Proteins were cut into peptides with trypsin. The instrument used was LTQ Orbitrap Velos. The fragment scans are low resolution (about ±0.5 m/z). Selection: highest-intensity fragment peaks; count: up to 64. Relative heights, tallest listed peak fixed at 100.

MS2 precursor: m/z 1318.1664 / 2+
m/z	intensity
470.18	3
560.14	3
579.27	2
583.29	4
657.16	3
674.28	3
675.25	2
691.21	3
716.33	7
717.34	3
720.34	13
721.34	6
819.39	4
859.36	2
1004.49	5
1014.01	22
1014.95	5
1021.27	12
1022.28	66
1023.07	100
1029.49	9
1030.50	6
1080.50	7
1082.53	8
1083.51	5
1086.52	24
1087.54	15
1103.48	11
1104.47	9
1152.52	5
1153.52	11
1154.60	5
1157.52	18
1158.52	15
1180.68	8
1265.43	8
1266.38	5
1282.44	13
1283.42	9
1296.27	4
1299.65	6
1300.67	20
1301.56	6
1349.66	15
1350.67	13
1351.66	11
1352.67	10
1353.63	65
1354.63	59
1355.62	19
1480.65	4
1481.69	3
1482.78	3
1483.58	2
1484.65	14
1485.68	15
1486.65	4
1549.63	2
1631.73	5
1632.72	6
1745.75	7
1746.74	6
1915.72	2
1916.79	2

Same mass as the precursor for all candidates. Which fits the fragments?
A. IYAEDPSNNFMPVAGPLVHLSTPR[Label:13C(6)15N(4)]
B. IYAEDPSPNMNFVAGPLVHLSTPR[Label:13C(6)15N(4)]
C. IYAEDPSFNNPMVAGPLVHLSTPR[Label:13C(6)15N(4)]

Answer: A

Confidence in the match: secure
Fragment ions:
* 470.18 = y4
* 583.29 = y5
* 720.34 = y6
* 721.34 = y6 isotope
* 819.39 = y7
* 1004.49 = b9
* 1022.28 = y19^2
* 1029.49 = y9
* 1030.50 = y9 isotope
* 1086.52 = y10
* 1087.54 = y10 isotope
* 1157.52 = y11
* 1158.52 = y11 isotope
* 1265.43 = b11-NH3
* 1266.38 = b11-NH3 isotope
* 1282.44 = b11
* 1283.42 = b11 isotope
* 1353.63 = y13
* 1354.63 = y13 isotope
* 1484.65 = y14
* 1485.68 = y14 isotope
* 1549.63 = b14
* 1631.73 = y15
* 1632.72 = y15 isotope
* 1745.75 = y16
* 1746.74 = y16 isotope
* 1915.72 = b18
* 1916.79 = b18 isotope